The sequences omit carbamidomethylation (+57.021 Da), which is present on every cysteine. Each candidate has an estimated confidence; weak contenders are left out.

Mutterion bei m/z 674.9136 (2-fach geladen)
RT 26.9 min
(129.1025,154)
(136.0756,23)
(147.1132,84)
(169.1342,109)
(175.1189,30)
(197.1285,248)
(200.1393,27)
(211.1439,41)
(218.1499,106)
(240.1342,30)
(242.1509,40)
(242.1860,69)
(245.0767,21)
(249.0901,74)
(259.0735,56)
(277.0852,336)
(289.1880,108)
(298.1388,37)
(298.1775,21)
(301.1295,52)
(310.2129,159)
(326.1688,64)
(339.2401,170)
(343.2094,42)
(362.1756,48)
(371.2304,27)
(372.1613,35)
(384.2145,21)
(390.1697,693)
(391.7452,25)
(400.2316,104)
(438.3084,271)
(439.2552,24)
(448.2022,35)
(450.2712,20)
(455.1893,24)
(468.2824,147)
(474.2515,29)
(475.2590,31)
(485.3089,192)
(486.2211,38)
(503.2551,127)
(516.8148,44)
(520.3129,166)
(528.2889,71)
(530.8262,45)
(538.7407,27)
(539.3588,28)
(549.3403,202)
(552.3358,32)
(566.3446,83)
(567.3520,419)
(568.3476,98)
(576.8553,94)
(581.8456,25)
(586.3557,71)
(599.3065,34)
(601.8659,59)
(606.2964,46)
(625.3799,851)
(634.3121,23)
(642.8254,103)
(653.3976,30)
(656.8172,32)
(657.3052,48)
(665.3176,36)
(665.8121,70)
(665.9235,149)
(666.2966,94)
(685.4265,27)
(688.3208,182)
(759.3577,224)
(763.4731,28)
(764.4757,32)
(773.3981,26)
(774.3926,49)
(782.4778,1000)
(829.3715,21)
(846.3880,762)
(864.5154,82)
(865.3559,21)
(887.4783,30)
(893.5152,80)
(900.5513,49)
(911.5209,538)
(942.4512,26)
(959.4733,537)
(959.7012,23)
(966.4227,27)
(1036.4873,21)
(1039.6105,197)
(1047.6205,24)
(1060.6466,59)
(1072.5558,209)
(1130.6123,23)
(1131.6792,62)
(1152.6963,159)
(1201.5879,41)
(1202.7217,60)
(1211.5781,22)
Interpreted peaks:
m/z 147.11: y1
m/z 218.15: y2
m/z 289.19: y3
m/z 485.31: y5
m/z 586.36: y6
m/z 685.43: y7
m/z 782.48: y8
m/z 391.75: y8++
m/z 911.52: y9
m/z 1039.61: y10
m/z 520.31: y10++
m/z 1152.70: y11
m/z 576.86: y11++
m/z 625.38: y12++
m/z 197.13: b2
m/z 310.21: b3
m/z 438.31: b4
m/z 567.35: b5
m/z 763.47: b7
m/z 864.52: b8
m/z 1060.65: b10
m/z 530.83: b10++
m/z 1131.68: b11
m/z 566.34: b11++
m/z 1202.72: b12
m/z 601.87: b12++
m/z 129.10: y1-H2O
m/z 200.14: y2-H2O
m/z 371.23: y4-NH3
m/z 468.28: y5-NH3
m/z 568.35: y6-H2O
m/z 764.48: y8-H2O
m/z 893.52: y9-H2O
m/z 549.34: b5-H2O
m/z 169.13: a2
m/z 539.36: a5
m/z 211.14: internal-PL
m/z 242.15: internal-VAA
m/z 242.19: internal-LK
m/z 298.18: internal-PVT
m/z 326.17: internal-EPV
m/z 339.24: internal-PLK
First choice: VPLKEPVTPVAAK - firm
Molecular formula: C63H109N15O17; Calculated monoisotopic mass: 1347.8126 Da; Mass error: +0.0 ppm; Explained intensity: 56%; Neutral mass: 1347.813 Da; Order not shown by the fragments: P9-V10

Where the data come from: The sample: run type: standard. Fragment ions were generated by HCD. The sample consists of synthetic peptides.